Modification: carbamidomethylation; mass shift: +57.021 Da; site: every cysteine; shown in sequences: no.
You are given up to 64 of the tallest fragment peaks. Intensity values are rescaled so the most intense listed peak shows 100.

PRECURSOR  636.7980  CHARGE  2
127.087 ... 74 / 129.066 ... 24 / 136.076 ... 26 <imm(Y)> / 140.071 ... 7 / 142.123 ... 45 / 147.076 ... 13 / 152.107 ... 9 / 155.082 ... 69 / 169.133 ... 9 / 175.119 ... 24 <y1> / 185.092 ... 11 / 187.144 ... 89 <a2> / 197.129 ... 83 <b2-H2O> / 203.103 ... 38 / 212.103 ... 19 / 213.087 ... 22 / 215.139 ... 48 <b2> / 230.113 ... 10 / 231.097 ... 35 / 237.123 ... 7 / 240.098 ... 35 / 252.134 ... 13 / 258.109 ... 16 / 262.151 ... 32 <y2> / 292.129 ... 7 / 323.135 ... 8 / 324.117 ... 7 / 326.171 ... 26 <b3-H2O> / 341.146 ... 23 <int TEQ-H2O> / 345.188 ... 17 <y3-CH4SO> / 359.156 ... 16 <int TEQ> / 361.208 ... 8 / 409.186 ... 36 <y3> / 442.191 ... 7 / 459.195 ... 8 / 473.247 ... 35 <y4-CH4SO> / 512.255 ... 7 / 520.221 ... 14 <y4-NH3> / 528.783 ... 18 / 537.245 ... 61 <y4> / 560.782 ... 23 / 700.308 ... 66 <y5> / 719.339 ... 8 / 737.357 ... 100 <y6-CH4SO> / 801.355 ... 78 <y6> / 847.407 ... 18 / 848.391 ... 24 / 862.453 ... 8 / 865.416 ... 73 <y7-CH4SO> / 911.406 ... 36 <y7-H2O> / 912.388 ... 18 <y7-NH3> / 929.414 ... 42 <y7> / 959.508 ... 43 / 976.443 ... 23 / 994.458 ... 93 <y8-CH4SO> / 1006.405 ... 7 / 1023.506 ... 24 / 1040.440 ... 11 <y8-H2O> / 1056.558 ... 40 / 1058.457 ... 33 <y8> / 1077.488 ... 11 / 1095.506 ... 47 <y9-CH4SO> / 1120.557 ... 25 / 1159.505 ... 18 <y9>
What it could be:
#1 ITEQTYQM[Oxidation]SR, probability 99%
Chemical formula: C52H85N15O20S
Precursor mass error: -0.1 ppm
Matched intensity: 59%
Bond coverage: 9 of 9
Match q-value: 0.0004
Observed mass: 1271.581 Da

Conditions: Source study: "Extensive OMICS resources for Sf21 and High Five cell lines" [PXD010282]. The study's record names Spodoptera frugiperda and Trichoplusia ni. Experimental condition: strain: Sf21; material: cells; extract: tryptic peptides, high pH reversed-phase prefractionated; method: MaxQuant Andromeda peak list, HCD FTMS. Digestion enzyme: trypsin. Fragment m/z values are singly charged equivalents where a charge could be assigned, and as recorded otherwise.